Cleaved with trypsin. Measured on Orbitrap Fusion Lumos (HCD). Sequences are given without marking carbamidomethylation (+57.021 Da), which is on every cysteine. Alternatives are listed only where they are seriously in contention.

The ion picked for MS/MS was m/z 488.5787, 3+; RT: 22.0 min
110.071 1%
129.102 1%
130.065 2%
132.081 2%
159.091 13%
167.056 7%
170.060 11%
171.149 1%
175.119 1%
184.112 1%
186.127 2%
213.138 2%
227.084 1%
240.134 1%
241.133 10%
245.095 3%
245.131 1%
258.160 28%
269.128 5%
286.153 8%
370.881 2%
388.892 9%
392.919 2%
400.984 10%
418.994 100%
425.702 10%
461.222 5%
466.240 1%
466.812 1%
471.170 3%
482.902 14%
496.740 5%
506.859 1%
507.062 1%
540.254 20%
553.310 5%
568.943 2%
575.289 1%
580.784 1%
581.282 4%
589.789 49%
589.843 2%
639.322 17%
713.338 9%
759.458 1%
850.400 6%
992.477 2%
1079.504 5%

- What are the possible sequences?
  WVVSAAHCYKSR
Estimated confidence: 0.99
Other contenders: -

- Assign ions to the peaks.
  110.071 → imm H
159.091 → imm W
175.119 → y1+
258.160 → a2+
286.153 → b2+
425.702 → y6++
461.222 → y7++
482.902 → precursor-NH3+++
496.740 → y8++
540.254 → y9++
553.310 → y4+
580.784 → y10-H2O++
581.282 → y10-NH3++
589.789 → y10++
639.322 → y11++
713.338 → y5+
850.400 → y6+
992.477 → y8+
1079.504 → y9+

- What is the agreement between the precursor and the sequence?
  The mass error is +0.2 ppm, as the calculated m/z is 488.5786.

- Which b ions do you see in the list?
  b2.

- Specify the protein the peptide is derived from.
  Trypsin (P00761, Sus scrofa), residues 42 to 53.

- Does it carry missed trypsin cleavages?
  The missed-cleavage count is 1, with no cut after K10.